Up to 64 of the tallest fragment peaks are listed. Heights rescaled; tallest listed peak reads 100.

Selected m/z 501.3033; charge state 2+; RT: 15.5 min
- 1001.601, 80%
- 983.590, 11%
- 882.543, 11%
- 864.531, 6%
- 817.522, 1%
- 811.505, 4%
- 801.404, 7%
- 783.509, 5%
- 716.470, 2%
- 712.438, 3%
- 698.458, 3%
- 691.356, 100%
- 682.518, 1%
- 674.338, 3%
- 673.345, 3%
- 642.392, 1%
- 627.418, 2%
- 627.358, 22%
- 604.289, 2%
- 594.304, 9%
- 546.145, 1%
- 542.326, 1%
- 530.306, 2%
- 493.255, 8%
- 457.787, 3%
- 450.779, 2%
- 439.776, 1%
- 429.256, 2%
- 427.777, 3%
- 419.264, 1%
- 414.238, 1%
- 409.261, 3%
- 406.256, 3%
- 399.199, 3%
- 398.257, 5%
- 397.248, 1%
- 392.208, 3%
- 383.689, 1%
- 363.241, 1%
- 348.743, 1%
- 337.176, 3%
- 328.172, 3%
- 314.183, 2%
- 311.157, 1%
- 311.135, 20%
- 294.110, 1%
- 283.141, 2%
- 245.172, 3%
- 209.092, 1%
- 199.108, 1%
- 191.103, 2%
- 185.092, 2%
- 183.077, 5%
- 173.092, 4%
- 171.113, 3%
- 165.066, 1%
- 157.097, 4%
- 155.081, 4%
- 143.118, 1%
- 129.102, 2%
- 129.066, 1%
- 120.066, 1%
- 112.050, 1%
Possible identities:
  SPTKKVAVAT - 90%
Mods: none; Monoisotopic mass: 1000.5917 Da; Precursor error: +0.4 ppm; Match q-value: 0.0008; Organism: Homo sapiens; Measured neutral mass: 1000.592 Da; Residues whose order the peaks leave open: V6-A7
Explained peaks:
1001.601  precursor
882.543  b9
864.531  b9-H2O
783.509  a8
811.505  b8
157.097  a2
173.092  y2-H2O
406.256  b8 2+
712.438  b7
698.458  y7-H2O
409.261  y8 2+
457.787  y9 2+
191.103  y2
185.092  b2
716.470  y7
817.522  y8
120.066  y1
542.326  b5
414.238  b4
397.248  b8-H2O 2+

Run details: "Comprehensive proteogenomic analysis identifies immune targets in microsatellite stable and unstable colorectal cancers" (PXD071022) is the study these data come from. Species sampled: Homo sapiens. Sample conditions: material: primary tumor tissue (colon); clinical group: mucinous adenocarcinoma; extract: HLA class I peptides (W6/32 immunoprecipitation). No digest: the peptides were measured without adding a protease. Mass spectrometer: Orbitrap Ascend.